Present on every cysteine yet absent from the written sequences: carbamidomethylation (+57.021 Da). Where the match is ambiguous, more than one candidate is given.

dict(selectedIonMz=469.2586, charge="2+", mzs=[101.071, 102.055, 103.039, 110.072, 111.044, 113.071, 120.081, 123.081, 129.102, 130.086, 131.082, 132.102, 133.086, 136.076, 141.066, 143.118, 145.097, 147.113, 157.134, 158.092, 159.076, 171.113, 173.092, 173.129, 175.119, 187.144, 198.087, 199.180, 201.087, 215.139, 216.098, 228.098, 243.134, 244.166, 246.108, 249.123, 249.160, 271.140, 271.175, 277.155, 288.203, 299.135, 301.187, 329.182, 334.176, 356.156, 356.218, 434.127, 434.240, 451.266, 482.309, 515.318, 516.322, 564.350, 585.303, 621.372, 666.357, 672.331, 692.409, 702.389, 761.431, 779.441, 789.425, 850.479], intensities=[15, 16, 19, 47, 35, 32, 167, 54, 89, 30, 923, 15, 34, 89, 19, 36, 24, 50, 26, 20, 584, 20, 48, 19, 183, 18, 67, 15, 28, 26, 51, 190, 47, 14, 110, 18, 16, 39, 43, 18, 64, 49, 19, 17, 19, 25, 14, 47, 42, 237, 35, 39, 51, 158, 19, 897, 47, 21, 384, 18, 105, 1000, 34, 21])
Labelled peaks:
- y7, 779.44
- a2, 131.08
- y5, 621.37
- b2, 159.08
- y6, 692.41
- y3, 451.27
- b3-H2O, 228.10
- y1, 175.12
- y4, 564.35
- b3, 246.11
- y7-H2O, 761.43
- imm Y, 136.08
- internal SAG-H2O, 198.09
- y2, 288.20
- internal SAG, 216.10
- b4-H2O, 299.14
- y2-NH3, 271.18
- y3-NH3, 434.24
- internal GL-CO, 143.12
- b5-H2O, 356.16
- y8, 850.48
- y1-NH3, 158.09
- internal GL, 171.11
- internal GLY, 334.18
- b2-H2O, 141.07
- internal LY, 277.16
- internal SAGL, 329.18
- internal LY-CO, 249.16
Possible sequences:
  SASAGLYLR - 99%
PTMs: none
Chemical formula: C41H68N12O13
Calculated mass: 936.5029 Da
Error: -0.2 ppm
Explained intensity: 81%
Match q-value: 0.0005
Taxon: Homo sapiens
Neutral mass: 936.503 Da
Cleavage: one end was not made by the enzyme
Order not shown by the fragments: none

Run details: The sample originates from Homo sapiens. Sample conditions: strain: U2OS; material: cell lysate pull-down (bound fraction); extract: nanotrap immunoprecipitation. The protein sample was treated with trypsin for digestion. Instrument | Q Exactive HF. Fragment peaks have been charge-reduced to 1+ wherever their charge could be determined.